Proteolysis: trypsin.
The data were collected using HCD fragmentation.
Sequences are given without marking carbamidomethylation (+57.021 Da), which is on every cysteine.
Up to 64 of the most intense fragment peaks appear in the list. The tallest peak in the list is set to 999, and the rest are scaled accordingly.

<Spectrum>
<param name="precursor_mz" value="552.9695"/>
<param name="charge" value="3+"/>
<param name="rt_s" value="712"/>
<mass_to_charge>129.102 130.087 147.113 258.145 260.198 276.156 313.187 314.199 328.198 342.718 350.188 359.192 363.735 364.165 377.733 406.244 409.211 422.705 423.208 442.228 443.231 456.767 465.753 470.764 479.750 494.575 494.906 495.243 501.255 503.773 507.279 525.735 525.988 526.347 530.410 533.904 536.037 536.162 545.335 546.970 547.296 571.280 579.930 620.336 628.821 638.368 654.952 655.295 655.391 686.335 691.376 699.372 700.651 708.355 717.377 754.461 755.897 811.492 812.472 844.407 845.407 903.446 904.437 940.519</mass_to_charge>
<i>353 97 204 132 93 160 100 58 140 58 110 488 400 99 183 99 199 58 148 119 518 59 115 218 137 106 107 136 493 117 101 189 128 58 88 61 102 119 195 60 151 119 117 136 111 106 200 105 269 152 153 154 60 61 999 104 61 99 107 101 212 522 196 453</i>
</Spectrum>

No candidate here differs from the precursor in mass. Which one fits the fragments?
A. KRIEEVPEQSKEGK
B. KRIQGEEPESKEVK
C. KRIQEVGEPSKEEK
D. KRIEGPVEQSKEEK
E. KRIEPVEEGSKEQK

The peptide is KRIQEVGEPSKEEK (C). Counting the matched b and y ions gives 2 for A, 3 for B, 16 for C, 5 for D and 2 for E.

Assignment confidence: 99%
Annotation:
mz,ion
129.102,y1-18
130.087,y1-17
147.113,y1
258.145,y2-18
276.156,y2
313.187,int(PSK)
328.198,b5^2+
350.188,y6-18^2+
359.192,y6^2+
377.733,b6^2+
406.244,b7^2+
442.228,int(EPSK)
470.764,b8^2+
526.347,b4
546.970,parent-18^3+
547.296,parent-17^3+
638.368,b5-17
655.391,b5
691.376,b12^2+
699.372,y6-18
717.377,y6
754.461,b6
755.897,b13^2+
811.492,b7
903.446,y8
940.519,b8